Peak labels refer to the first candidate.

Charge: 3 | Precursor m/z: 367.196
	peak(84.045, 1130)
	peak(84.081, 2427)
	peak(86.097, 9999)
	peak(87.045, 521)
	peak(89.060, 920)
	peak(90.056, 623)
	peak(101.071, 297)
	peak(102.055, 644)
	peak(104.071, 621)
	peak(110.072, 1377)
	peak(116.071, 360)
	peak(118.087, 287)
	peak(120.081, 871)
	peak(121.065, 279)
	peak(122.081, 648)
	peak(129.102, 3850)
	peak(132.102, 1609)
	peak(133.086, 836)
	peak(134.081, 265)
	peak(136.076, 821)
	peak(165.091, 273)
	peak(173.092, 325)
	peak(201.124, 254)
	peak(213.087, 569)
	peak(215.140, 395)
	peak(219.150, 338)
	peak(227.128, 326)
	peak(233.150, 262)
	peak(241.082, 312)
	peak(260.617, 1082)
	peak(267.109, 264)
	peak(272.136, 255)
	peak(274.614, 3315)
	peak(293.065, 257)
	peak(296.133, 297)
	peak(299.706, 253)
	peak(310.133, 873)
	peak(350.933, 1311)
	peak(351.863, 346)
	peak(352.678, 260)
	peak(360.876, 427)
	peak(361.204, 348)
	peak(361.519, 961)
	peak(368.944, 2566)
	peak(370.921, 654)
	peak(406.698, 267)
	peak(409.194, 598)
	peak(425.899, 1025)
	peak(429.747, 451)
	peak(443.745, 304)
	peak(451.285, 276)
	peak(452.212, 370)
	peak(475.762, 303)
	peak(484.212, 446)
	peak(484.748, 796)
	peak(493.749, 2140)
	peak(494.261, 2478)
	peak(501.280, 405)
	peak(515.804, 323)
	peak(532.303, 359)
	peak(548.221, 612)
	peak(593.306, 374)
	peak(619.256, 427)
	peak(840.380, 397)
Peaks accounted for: 132.102 = y1 +L | 241.082 = b2 +[Gln->pyro-Glu]-QE | 484.212 = b4 +KD | 840.380 = b7 +REA | 484.748 = b8 2+ +K | 84.045 = a1 | 213.087 = a2 | 361.519 = precursor-NH3 3+ | 84.081 = imm K-NH3 | 86.097 = imm L/I | 101.071 = imm Q | 102.055 = imm E
Suggested sequence: [Gln->pyro-Glu]-QEKDREAKL (low, 50%); else TAYFKQQTI (very low, 15%)
Another sequence also explains some of the peaks.

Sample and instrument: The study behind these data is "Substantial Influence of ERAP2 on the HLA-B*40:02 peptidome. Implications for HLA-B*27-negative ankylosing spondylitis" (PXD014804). The sample under study is from Homo sapiens. No protease was used to prepare these peptides. Mass spectrometer Q Exactive, fragmentation HCD.